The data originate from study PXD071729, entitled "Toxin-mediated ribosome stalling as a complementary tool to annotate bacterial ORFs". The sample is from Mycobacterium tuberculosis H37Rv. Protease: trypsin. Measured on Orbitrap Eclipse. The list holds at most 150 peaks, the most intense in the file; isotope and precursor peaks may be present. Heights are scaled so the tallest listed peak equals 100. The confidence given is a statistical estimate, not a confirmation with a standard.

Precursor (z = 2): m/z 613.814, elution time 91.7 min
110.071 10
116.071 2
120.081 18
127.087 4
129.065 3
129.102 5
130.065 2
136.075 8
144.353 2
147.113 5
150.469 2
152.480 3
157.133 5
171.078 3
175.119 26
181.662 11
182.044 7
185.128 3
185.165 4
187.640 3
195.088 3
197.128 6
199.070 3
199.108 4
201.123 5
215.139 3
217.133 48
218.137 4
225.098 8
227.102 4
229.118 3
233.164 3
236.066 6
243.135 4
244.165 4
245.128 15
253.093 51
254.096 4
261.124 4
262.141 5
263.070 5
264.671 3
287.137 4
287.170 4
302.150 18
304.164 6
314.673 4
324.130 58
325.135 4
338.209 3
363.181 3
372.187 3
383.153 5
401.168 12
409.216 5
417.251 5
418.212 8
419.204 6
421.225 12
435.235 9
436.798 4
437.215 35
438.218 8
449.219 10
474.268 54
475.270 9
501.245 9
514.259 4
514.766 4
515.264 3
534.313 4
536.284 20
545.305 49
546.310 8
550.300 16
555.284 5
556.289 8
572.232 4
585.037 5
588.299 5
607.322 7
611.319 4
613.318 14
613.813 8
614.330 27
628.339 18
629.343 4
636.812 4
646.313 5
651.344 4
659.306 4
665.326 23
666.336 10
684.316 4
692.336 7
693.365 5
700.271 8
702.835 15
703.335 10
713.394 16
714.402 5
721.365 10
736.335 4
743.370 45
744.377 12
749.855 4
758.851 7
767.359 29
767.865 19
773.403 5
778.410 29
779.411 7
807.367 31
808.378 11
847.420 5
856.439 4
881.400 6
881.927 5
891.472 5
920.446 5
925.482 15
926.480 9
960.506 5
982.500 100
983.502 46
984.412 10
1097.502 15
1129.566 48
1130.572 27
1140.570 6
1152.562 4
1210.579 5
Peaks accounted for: 175.119 y1, 435.235 y3, 536.284 y4, 665.326 y5, 778.410 y6, 925.482 y7, 982.500 y8, 1129.566 y9, 245.128 b2, 302.150 b3, 449.219 b4, 418.212 y3-NH3, 217.133 a2, 421.225 a4, 613.813 p²⁺, 120.081 immonium F, 136.075 immonium Y, 218.137 a2 13C, 666.336 y5 13C, 779.411 y6 13C, 926.480 y7 13C, 983.502 y8 13C, 1130.572 y9 13C
Peptide: PFGFIETPYR
Est. probability: 0.99
Other possibilities: none close
Mods: none
Molecular formula: C60H83N13O15
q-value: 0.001
Organism: Mycobacterium tuberculosis
Precursor neutral mass: 1225.613 Da
Termini: one end was not made by the enzyme